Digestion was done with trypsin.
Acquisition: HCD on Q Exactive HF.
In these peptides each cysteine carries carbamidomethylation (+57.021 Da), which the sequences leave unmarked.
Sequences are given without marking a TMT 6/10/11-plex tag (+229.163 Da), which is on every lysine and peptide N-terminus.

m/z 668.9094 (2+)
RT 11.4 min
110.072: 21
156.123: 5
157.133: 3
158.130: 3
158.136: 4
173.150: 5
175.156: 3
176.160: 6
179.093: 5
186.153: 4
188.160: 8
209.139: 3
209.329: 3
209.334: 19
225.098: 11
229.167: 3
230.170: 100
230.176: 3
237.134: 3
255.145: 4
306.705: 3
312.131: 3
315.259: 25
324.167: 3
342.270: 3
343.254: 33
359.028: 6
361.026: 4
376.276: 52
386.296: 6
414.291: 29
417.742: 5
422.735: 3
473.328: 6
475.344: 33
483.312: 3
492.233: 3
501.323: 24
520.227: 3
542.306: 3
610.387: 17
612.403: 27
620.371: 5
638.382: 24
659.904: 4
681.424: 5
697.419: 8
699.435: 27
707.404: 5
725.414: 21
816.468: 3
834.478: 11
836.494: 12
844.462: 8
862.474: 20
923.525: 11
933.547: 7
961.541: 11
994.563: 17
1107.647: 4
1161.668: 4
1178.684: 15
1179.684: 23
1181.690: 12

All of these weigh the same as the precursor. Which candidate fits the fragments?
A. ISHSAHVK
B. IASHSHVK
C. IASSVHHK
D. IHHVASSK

Answer: B (IASHSHVK). Per candidate, the matched b and y ions number 8 for A, 14 for B, 8 for C and 4 for D.

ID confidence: high
Interpreted peaks: [(110.072, "imm H"), (209.139, "internal HV-CO"), (225.098, "internal SH"), (230.170, "intact tag"), (237.134, "internal HV"), (312.131, "internal SHS"), (315.259, "a1"), (324.167, "internal SHV"), (343.254, "b1"), (376.276, "y1"), (386.296, "a2"), (414.291, "b2"), (422.735, "b6-H2O++"), (473.328, "a3"), (475.344, "y2"), (483.312, "b3-H2O"), (501.323, "b3"), (610.387, "a4"), (612.403, "y3"), (620.371, "b4-H2O"), (638.382, "b4"), (659.904, "precursor-H2O++"), (681.424, "y4-H2O"), (697.419, "a5"), (699.435, "y4"), (707.404, "b5-H2O"), (725.414, "b5"), (834.478, "a6"), (836.494, "y5"), (844.462, "b6-H2O"), (862.474, "b6"), (923.525, "y6"), (933.547, "a7"), (961.541, "b7"), (994.563, "y7")]